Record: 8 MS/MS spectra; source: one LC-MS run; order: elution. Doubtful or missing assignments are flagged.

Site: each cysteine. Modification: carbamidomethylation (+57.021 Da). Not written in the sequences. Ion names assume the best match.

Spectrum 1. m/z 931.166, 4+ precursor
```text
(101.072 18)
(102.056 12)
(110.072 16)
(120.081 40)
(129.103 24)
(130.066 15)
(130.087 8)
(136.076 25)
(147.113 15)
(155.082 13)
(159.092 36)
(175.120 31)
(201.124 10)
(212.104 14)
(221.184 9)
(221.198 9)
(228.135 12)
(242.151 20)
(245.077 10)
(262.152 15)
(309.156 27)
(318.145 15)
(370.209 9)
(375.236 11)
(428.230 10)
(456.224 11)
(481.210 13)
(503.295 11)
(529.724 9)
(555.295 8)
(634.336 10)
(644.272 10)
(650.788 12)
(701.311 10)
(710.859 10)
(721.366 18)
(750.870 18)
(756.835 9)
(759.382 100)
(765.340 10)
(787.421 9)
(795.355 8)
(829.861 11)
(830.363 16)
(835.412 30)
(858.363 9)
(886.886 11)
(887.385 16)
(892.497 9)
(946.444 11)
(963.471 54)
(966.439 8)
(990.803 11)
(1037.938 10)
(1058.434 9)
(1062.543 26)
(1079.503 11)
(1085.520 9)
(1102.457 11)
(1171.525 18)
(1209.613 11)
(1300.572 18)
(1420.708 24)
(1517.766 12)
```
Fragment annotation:
- 175.12: y1
- 262.15: y2
- 375.24: y3
- 503.30: y4
- 634.34: y5
- 721.37: y6
- 835.41: y7
- 963.47: y8
- 1062.54: y9
- 1209.61: y10
- 1420.71: y12
- 710.86: y12^2
- 1517.77: y13
- 759.38: y13^2
- 309.16: y5-NH3^2
- 946.44: y8-NH3
- 750.87: y13-NH3^2
- 201.12: LS internal
- 212.10: PN internal
- 228.14: NL internal
- 242.15: QL internal
- 245.08: DE internal
- 456.22: PPNF internal
- 555.30: PPNFV internal
- 101.07: immonium Q
- 102.06: immonium E
- 110.07: immonium H
- 120.08: immonium F
- 136.08: immonium Y
- 159.09: immonium W
Assignment: (ac)-GGYYYYHNLETQEGGWDEPPNFVQNSMQLSR 90%
Modifications: acetylation on the N-terminus
Molecular formula: C166H229N43O54S

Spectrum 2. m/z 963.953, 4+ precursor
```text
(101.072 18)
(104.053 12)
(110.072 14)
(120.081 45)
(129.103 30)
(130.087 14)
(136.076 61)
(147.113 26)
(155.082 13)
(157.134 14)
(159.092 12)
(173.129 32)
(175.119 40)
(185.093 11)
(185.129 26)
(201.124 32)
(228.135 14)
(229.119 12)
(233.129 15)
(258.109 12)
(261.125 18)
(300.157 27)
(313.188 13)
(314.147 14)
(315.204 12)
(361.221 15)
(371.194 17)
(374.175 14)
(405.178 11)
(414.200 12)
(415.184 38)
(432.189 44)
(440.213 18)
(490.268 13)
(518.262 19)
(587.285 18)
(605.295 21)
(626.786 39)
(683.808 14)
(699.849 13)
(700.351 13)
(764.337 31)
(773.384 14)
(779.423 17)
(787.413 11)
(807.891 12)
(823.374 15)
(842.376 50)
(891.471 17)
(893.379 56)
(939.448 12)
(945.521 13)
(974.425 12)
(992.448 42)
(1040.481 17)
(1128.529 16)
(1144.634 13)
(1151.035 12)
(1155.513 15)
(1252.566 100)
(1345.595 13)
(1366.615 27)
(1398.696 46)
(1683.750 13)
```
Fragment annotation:
- 175.12: y1
- 361.22: y3
- 764.34: y6
- 893.38: y7
- 992.45: y8
- 1155.51: y9
- 1252.57: y10
- 626.79: y10^2
- 1366.62: y11
- 683.81: y11^2
- 1683.75: y14
- 842.38: y14^2
- 185.13: b2
- 300.16: b3
- 371.19: b4
- 518.26: b5
- 605.30: b6
- 773.38: b8
- 587.29: b6-H2O
- 157.13: a2
- 490.27: a5
- 155.08: PG internal
- 185.09: SP internal
- 201.12: VE-CO internal
- 228.14: LN internal
- 229.12: VE internal
- 233.13: PY-CO internal
- 258.11: ADA internal
- 261.13: PY internal
- 313.19: AQL internal
- 314.15: NAQ internal
- 405.18: ADAF internal
- 432.19: NPGY internal
- 101.07: immonium Q
- 120.08: immonium F
- 136.08: immonium Y
Assignment: IADAFSPASVDNQLNAQLAAGNPGYNPYVECQDSVR picked at isotope +1 75%; alternatively IADAFSPASVDNQLNAQLAAGN(deam)PGYNPYVECQDSVR 10%
A deamidated peptide is hard to tell from a heavier isotope of the unmodified one.

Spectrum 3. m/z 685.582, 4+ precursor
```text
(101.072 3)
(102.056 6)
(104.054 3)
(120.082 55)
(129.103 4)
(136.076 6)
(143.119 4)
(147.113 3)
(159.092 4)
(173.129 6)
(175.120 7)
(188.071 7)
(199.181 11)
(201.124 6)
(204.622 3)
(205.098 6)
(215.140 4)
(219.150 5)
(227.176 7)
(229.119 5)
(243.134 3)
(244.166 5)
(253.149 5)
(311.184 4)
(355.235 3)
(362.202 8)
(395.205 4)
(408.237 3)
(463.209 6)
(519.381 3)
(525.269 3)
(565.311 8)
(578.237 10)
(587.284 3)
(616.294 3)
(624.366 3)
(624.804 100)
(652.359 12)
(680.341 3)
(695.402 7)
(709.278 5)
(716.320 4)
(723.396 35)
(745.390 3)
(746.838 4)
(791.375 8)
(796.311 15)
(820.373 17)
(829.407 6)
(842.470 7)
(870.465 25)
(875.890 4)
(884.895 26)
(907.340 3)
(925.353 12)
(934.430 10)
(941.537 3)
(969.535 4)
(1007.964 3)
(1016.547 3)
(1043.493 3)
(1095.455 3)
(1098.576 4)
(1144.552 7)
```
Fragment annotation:
- 175.12: y1
- 395.21: y3
- 565.31: y5
- 680.34: y6
- 624.80: y11^2
- 746.84: y13^2
- 820.37: y14^2
- 884.90: y15^2
- 934.43: y16^2
- 1007.96: y17^2
- 791.38: y7-H2O
- 616.29: y11-NH3^2
- 875.89: y15-H2O^2
- 201.12: VE-CO internal
- 229.12: VE internal
- 102.06: immonium E
- 120.08: immonium F
- 136.08: immonium Y
Assignment: (ac)-RGGPPFAFVEFEDPRDAEDAVYGR 90%
Modifications: acetylation on the N-terminus
Molecular formula: C123H175N33O39

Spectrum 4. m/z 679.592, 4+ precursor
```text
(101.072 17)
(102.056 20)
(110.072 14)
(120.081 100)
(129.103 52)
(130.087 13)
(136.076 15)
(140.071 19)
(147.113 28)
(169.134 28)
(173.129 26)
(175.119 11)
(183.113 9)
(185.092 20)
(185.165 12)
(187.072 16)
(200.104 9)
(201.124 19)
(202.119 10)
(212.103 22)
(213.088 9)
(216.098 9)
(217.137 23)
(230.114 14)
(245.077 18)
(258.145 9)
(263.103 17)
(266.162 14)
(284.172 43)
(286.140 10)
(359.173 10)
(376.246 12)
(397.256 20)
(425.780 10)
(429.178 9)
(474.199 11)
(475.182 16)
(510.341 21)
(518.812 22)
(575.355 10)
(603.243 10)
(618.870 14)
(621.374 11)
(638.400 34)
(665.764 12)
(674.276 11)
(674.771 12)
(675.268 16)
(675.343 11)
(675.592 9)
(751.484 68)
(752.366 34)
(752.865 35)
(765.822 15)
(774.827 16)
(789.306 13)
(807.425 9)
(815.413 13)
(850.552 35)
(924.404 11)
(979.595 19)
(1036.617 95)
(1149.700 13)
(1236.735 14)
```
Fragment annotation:
- 147.11: y1
- 284.17: y2
- 397.26: y3
- 510.34: y4
- 638.40: y5
- 751.48: y6
- 376.25: y6^2
- 850.55: y7
- 425.78: y7^2
- 979.60: y8
- 1036.62: y9
- 518.81: y9^2
- 1149.70: y10
- 575.36: y10^2
- 1236.74: y11
- 618.87: y11^2
- 230.11: b2
- 129.10: y1-H2O
- 130.09: y1-NH3
- 266.16: y2-H2O
- 621.37: y5-NH3
- 212.10: b2-H2O
- 213.09: b2-NH3
- 359.17: b3-H2O
- 474.20: b4-H2O
- 475.18: b4-NH3
- 603.24: b5-H2O
- 674.28: b6-H2O
- 675.27: b6-NH3
- 789.31: b7-H2O
- 674.77: b13-H2O^2
- 774.83: b15-H2O^2
- 924.40: b18-H2O^2
- 101.07: a1
- 202.12: a2
- 675.34: p-NH3^4
- 173.13: SL-CO internal
- 183.11: SL-H2O internal
- 187.07: AD internal
- 201.12: SL internal
- 245.08: DE internal
- 258.15: GSL internal
- 263.10: FD internal
- 286.14: GEV internal
- 102.06: immonium E
- 110.07: immonium H
- 120.08: immonium F
- 675.59: p-NH3^4 M+1
Assignment: QTFDEADKN(deam)GDGSLSIGEVLQLLHK 99%
Modifications: deamidation on N9
Molecular formula: C117H187N31O43

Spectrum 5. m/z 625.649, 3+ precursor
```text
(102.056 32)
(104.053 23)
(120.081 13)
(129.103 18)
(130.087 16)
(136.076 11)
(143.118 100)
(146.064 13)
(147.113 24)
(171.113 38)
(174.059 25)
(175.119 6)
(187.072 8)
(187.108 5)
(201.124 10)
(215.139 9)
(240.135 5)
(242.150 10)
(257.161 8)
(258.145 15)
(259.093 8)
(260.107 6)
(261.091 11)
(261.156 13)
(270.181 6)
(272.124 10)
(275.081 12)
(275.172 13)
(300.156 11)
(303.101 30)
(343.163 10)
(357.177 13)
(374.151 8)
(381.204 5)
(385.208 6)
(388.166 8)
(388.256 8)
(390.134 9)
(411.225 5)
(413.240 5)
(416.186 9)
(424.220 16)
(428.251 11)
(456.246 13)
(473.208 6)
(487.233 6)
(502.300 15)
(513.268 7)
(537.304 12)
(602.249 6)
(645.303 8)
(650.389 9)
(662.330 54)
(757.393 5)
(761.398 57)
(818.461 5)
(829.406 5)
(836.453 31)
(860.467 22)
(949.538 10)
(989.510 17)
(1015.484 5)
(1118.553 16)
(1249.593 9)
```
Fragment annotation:
- 147.11: y1
- 275.17: y2
- 388.26: y3
- 502.30: y4
- 662.33: y5
- 761.40: y6
- 381.20: y6^2
- 860.47: y7
- 989.51: y8
- 1118.55: y9
- 1249.59: y10
- 171.11: b2
- 242.15: b3
- 357.18: b4
- 456.25: b5
- 513.27: b6
- 757.39: b8
- 1015.48: b10
- 129.10: y1-H2O
- 130.09: y1-NH3
- 257.16: y2-H2O
- 258.15: y2-NH3
- 645.30: y5-NH3
- 143.12: a2
- 428.25: a5
- 187.07: AD internal
- 259.09: EE internal
- 260.11: VC internal
- 261.09: ME internal
- 270.18: VGL internal
- 272.12: DVG internal
- 275.08: CN internal
- 300.16: IAD internal
- 343.16: ADVG internal
- 374.15: VCN internal
- 385.21: DVGL internal
- 388.17: CNI internal
- 390.13: MEE internal
- 487.23: VCNI internal
- 102.06: immonium E
- 104.05: immonium M
Assignment: GIADVGLMEEVVCNIQK 99%
Modifications: only the fixed ones
Molecular formula: C79H135N21O27S2

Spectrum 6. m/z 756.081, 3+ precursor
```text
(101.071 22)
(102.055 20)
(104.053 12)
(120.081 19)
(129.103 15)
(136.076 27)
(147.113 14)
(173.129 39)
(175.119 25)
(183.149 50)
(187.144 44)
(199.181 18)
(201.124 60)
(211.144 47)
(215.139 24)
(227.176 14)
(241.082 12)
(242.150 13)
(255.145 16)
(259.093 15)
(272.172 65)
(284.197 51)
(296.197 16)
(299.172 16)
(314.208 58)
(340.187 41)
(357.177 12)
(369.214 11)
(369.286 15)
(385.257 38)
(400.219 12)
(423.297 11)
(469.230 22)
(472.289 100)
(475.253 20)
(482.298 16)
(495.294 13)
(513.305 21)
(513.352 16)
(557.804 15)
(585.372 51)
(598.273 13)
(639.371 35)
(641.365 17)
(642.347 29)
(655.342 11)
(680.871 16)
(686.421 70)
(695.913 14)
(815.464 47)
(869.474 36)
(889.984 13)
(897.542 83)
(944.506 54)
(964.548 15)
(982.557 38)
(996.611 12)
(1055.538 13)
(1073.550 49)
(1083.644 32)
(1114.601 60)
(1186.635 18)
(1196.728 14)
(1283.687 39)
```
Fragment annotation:
- 175.12: y1
- 272.17: y2
- 385.26: y3
- 472.29: y4
- 585.37: y5
- 686.42: y6
- 815.46: y7
- 944.51: y8
- 1073.55: y9
- 1186.64: y10
- 1283.69: y11
- 642.35: y11^2
- 215.14: b2
- 400.22: b4
- 513.31: b5
- 641.37: b6
- 869.47: b8
- 982.56: b9
- 255.15: y2-NH3
- 1055.54: y9-H2O
- 495.29: b5-H2O
- 964.55: b9-H2O
- 187.14: a2
- 173.13: LS-CO internal
- 183.15: LP-CO internal
- 201.12: LS internal
- 211.14: LP internal
- 241.08: EE-H2O internal
- 242.15: LQ internal
- 259.09: EE internal
- 296.20: LSL-H2O internal
- 299.17: LQG internal
- 314.21: LSL internal
- 340.19: PLE internal
- 357.18: QLD internal
- 469.23: PLEE internal
- 598.27: PLEEE internal
- 101.07: immonium Q
- 102.06: immonium E
Assignment: TLQGLQLDLPLEEETLSLPR picked at isotope +1 90%
Modifications: none
Molecular formula: C100H169N25O34

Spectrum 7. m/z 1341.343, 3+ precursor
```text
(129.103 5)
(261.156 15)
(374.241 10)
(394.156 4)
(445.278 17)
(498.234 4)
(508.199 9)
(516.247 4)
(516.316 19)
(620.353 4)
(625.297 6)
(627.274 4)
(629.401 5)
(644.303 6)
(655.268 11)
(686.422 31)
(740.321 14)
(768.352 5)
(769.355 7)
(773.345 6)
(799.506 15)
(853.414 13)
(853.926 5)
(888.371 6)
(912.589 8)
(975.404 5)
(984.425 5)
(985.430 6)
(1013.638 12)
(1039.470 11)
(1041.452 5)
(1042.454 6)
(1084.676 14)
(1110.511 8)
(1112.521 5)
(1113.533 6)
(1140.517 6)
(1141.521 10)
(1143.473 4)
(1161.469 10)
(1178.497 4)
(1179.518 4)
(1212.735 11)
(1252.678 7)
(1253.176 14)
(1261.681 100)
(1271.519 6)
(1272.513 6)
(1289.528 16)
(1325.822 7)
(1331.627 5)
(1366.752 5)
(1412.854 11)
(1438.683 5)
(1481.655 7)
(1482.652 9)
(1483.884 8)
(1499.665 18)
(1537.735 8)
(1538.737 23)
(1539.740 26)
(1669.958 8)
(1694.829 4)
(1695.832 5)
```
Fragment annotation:
- 261.16: y2
- 374.24: y3
- 445.28: y4
- 516.32: y5
- 629.40: y6
- 686.42: y7
- 799.51: y8
- 912.59: y9
- 1013.64: y10
- 1084.68: y11
- 1212.74: y12
- 1325.82: y13
- 1412.85: y14
- 1483.88: y15
- 1669.96: y17
- 1261.68: y25^2
- 1366.75: y27^2
- 516.25: b5
- 644.30: b6
- 773.35: b7
- 888.37: b8
- 975.40: b9
- 1161.47: b11
- 1289.53: b12
- 1499.67: b14
- 129.10: y1-H2O
- 1252.68: y25-H2O^2
- 1253.18: y25-NH3^2
- 498.23: b5-H2O
- 627.27: b6-NH3
- 1271.52: b12-H2O
- 1272.51: b12-NH3
- 1481.66: b14-H2O
- 625.30: PPTSNQ internal
- 1482.65: b14-H2O M+1
Assignment: ASQTQQEDSGEQPLPPTSNQDLGEASLQATLLGLAALNK picked at isotope +1 90%
Modifications: none
Molecular formula: C169H278N48O65

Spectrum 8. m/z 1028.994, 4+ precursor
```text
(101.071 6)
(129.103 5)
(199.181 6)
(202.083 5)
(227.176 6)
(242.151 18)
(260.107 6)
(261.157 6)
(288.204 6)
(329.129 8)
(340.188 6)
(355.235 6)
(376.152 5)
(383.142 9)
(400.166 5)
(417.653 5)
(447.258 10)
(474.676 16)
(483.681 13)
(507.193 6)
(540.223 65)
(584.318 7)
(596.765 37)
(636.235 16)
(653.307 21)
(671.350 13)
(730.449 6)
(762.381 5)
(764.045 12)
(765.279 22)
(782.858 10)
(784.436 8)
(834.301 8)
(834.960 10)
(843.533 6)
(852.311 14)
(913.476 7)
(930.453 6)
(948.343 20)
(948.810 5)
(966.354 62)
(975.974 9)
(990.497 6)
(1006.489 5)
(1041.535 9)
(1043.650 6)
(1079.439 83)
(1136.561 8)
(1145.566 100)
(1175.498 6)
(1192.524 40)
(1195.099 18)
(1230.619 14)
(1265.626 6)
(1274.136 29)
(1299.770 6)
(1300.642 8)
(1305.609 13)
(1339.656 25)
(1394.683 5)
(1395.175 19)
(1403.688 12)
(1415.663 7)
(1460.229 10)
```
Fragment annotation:
- 261.16: y2
- 447.26: y4
- 584.32: y5
- 671.35: y6
- 784.44: y7
- 913.48: y8
- 1041.54: y9
- 1300.64: y11
- 1415.66: y12
- 975.97: y17^2
- 1145.57: y20^2
- 764.05: y20^3
- 1195.10: y21^2
- 1230.62: y22^2
- 1274.14: y23^2
- 1339.66: y24^2
- 1403.69: y25^2
- 1460.23: y26^2
- 129.10: y1-H2O
- 1136.56: y20-H2O^2
- 1265.63: y23-NH3^2
- 1394.68: y25-H2O^2
- 1395.18: y25-NH3^2
- 340.19: PLE internal
- 355.24: LIQ internal
- 101.07: immonium Q
Assignment: (ac)-YGDMEESNLLIQMSAVPLEHGEVIDCVQELSHSVNK 90%
Modifications: acetylation on the N-terminus
Molecular formula: C175H278N46O62S3

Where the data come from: Sample origin: Homo sapiens. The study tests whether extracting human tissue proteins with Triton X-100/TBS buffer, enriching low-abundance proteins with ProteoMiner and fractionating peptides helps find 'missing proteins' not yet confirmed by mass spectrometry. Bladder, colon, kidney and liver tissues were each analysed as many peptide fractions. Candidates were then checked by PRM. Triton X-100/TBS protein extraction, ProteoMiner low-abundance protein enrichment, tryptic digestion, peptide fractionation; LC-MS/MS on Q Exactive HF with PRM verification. Proteolysis was carried out with trypsin. Fragmentation = HCD.